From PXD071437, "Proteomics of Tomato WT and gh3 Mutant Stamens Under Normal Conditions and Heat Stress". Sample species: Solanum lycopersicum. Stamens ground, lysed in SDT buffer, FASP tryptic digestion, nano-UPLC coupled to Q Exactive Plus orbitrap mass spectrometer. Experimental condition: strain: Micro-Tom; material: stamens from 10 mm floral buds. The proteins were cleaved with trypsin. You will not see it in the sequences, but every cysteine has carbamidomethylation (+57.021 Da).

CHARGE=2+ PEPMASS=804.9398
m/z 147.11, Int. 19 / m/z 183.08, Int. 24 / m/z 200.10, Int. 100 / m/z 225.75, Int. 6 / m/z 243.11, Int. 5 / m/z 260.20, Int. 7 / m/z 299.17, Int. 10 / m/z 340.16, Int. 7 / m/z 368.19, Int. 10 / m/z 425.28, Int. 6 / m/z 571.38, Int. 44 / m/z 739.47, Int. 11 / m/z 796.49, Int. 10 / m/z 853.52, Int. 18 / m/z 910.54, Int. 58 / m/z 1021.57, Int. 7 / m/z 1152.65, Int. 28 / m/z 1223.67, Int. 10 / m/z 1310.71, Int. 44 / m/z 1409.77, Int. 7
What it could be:
1. AQVSANQGGGPAPTLIK, very high
Modified residues: none; Mass error: +1.2 ppm; Intensity explained: 96%; Bond coverage: 11 of 16; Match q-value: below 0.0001; Taxon: Solanum lycopersicum
What each peak is:
y1 147.11
b2-NH3 183.08
b2 200.10
y2 260.20
b3 299.17
b4-H2O 368.19
int(PTLI) 425.28
y5 571.38
y7 739.47
y8 796.49
y9 853.52
y10 910.54
y11-NH3 1021.57
y12 1152.65
y13 1223.67
y14 1310.71
y15 1409.77